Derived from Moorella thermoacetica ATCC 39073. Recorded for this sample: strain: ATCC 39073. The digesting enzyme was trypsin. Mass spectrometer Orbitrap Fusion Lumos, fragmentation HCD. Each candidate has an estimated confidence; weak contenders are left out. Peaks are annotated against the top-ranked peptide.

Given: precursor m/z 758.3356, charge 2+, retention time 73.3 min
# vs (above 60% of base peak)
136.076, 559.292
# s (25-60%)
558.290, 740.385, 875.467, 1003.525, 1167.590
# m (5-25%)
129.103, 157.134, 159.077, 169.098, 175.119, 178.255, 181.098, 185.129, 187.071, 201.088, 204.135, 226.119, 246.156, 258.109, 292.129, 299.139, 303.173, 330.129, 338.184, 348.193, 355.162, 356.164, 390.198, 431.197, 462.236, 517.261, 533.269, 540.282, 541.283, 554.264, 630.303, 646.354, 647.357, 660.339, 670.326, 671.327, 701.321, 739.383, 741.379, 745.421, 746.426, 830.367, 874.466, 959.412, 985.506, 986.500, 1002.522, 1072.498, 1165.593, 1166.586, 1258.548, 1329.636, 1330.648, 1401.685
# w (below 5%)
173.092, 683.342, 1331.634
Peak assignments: 175.12 = y1, 338.18 = y2, 554.26 = y4, 701.32 = y5, 830.37 = y6, 959.41 = y7, 1072.50 = y8, 1258.55 = y10, 187.07 = b2, 258.11 = b3, 159.08 = a2, 136.08 = immonium Y
Hits:
1) GEAGELEEFTDYR, 0.99
Elemental formula: C65H94N16O26
Theoretical neutral mass: 1514.6525 Da
Matched intensity: 21%
Bonds covered: 9 of 12
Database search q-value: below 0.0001
Neutral mass: 1514.657 Da
Apparently also in the isolation window: IAYYQEVLASEAR (2+, m/z 756.89): 185.13 = b2, 246.16 = y2, 348.19 = b3, 533.27 = y5, 646.35 = y6, 745.42 = y7, 874.47 = y8, 1002.52 = y9, 1165.59 = y10